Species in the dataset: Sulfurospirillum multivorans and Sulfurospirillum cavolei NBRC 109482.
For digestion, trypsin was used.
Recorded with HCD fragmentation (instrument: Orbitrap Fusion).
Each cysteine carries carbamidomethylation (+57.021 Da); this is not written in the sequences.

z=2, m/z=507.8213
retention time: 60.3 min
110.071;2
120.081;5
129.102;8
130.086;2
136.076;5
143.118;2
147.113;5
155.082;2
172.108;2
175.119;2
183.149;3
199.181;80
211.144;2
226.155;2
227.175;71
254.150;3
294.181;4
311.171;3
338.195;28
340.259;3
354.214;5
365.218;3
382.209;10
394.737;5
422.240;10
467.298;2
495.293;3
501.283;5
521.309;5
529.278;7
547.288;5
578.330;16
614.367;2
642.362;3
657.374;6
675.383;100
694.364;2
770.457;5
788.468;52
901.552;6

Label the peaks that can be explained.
{"120.081": "imm(F)", "129.102": "y1-18", "130.086": "y1-17", "147.113": "y1", "155.082": "internal PG", "183.149": "internal LP-28", "199.181": "a2", "211.144": "internal LP", "227.175": "b2", "254.150": "internal PGV", "294.181": "y2", "311.171": "internal PGVG", "338.195": "y7^2", "340.259": "b3", "365.218": "y3", "382.209": "internal PGVGA", "394.737": "y8^2", "422.240": "y4", "521.309": "y5", "529.278": "internal PGVGAF", "578.330": "y6", "675.383": "y7", "788.468": "y8", "901.552": "y9"}

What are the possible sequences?
IILPGVGAFK
Est. probability: 99%
Competing matches: none

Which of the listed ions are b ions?
b2 and b3.

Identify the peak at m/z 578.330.
m/z 578.330 = y6; the last 6 residues (GVGAFK), charge 1+.

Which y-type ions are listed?
y1, y2, y3, y4, y5, y6, y7, y8 and y9.

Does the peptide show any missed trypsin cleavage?
There are none.